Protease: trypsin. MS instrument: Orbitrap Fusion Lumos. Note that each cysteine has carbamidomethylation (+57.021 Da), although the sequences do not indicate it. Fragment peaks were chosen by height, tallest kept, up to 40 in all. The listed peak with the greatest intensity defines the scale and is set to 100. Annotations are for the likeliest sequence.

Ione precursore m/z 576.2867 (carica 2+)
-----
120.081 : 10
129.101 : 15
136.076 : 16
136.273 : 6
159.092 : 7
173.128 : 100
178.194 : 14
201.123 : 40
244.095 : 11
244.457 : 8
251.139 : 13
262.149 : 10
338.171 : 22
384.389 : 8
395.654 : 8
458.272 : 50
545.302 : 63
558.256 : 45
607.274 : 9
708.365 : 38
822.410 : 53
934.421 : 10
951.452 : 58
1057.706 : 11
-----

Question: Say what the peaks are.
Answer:
y2 262.149
y4 458.272
y5 545.302
y6 708.365
y7 822.410
y8 951.452
b2 201.123
b5 607.274
y8-NH3 934.421
a2 173.128
Y immonium 136.076

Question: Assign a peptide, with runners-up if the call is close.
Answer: SLENYSPVSR
Posterior probability: 99%

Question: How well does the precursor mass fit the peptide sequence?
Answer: The calculated m/z equals 576.2882; accordingly, the error equals -2.6 ppm.

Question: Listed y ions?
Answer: y2, y4, y5, y6, y7 and y8.